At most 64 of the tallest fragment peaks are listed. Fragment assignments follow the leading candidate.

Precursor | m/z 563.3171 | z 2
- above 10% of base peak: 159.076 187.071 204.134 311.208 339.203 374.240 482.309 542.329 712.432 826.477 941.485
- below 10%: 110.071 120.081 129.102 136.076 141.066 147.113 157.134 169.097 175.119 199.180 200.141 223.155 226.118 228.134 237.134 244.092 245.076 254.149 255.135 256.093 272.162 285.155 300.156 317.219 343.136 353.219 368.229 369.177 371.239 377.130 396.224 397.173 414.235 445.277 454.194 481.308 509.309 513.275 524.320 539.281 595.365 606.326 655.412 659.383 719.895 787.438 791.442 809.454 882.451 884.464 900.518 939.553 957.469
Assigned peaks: {"y1 +K": 147.113, "y2 +G": 204.134, "y3 +I": 317.219, "y4 +G": 374.240, "y5 +A": 445.277, "y6 +P": 542.329, "y7 +L": 655.412, "y8 +G": 712.432, "y9 +N": 826.477, "y10 +L": 939.553, "b2 +N[Deamidated]A": 187.071, "b3 +L": 300.156, "y1-H2O": 129.102, "y9-NH3": 809.454, "b4-NH3": 397.173, "b5-NH3": 454.194, "a2": 159.076, "a3": 272.162, "int. PA": 169.097, "int. LN-CO": 200.141, "int. PAG": 226.118, "int. LN": 228.134, "int. LNG": 285.155, "int. GLPA": 339.203, "int. PAGIG": 396.224}
Candidates: {"N[Deamidated]ALNGLPAGIGK": 0.95}
Mods: deamidation on N1; Chemical formula: C49H84N14O16; Calculated mass: 1124.6190 Da; Matched intensity: 62%; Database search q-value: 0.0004; Source protein: Cytosol aminopeptidase (g.23098, A0A1B6G7K8); Precursor neutral mass: 1124.620 Da; Residues the ladder does not order: N1-A2

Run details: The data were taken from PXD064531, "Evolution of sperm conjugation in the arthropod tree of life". Sample details: organism: Cuerna striata; material: spermatostyles (pooled from several males); extract: SDS-PAGE gel slice, in-gel tryptic digest; fraction: gel slice 3. Digest: trypsin. The peptides were measured on Orbitrap Fusion Lumos.